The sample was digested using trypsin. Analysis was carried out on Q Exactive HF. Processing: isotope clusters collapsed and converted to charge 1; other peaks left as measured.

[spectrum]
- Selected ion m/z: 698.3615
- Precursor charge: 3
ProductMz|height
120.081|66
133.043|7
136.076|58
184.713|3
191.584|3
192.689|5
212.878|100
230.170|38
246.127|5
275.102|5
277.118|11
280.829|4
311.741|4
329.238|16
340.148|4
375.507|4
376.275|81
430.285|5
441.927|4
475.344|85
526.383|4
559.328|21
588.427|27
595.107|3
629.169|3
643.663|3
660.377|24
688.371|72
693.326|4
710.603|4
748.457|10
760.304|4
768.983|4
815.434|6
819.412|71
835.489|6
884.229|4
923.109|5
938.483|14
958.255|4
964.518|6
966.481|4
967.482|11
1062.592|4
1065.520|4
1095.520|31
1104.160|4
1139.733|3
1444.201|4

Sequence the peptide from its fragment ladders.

The precursor m/z of 698.3615 at charge 3+ translates to a neutral mass of 2092.063 Da.

Reading the y ions from the C-terminus, with water plus a proton (19.018) as the start:
y1 376.275: +357.257 = K(+229.16)
y2 475.344: +99.069 = V
y3 588.427: +113.083 = L/I
y4 748.457: +160.030 = C(+57.02)
y5 835.489: +87.032 = S
How far from the last y ion to MH+? 1257.58 = a stretch of undetermined residues

b series, N-terminal end first, starting from the mass of a proton (1.007):
b1 329.238: +328.231 = V with the terminal +229.16
b2 430.285: +101.047 = T
b3 559.328: +129.043 = E
b4 688.371: +129.043 = E
b5 819.412: +131.041 = M
b6 966.481: +147.069 = F
b7 1095.520: +129.039 = E

Across the two ladders, b 1095.520 to the complement of y 835.489: 163.07 = Y

The peptide comes out as [TMT6plex]-VTEEMFEYSC[Carbamidomethyl]IVK[TMT6plex], calculated mass 2092.063 Da. These steps cannot tell L from I.

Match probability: 0.99
Explained peaks: F immonium (120.081), C(cam) immonium (133.043), Y immonium (136.076), cleaved tag (230.170), int FE (277.118), b1+ (329.238), y1+ (376.275), b2+ (430.285), y2+ (475.344), b3+ (559.328), y3+ (588.427), a4+ (660.377), b4+ (688.371), y4+ (748.457), b5+ (819.412), y5+ (835.489), a6+ (938.483), b6+ (966.481), b7+ (1095.520)